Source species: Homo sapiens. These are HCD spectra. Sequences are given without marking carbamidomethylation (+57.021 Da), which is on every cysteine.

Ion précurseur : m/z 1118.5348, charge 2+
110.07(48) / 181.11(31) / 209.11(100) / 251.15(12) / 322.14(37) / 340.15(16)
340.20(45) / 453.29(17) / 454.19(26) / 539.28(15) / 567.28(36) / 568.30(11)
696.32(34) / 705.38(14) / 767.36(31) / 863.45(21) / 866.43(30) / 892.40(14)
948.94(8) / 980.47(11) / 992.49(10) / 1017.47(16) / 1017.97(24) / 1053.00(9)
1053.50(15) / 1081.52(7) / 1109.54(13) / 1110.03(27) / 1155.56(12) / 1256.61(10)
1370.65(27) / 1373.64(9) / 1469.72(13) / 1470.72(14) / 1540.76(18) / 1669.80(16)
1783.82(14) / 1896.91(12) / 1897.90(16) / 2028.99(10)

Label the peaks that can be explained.
y3 (340.20); y4 (453.29); y6 (705.38); y8 (863.45); y9 (992.49); y10 (1155.56); y11 (1256.61); y12 (1370.65); y13 (1469.72); y14 (1540.76); y15 (1669.80); b2 (209.11); b3 (340.15); b4 (454.19); b5 (567.28); b6 (696.32); b7 (767.36); b8 (866.43); b9 (980.47); b10 (1081.52); b12 (1373.64); b16++ (892.40); b17++ (948.94); b18++ (1017.47); b19++ (1053.00); b3-H2O (322.14); a2 (181.11); a5 (539.28); precursor-H2O++ (1109.54); precursor-NH3++ (1110.03); internal IH (251.15); H immonium (110.07); b18++ isotope (1017.97); b19++ isotope (1053.50); y13 isotope (1470.72)

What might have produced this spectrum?
HAMNLEAVNTYEGTHDIHAL
P(correct): 0.99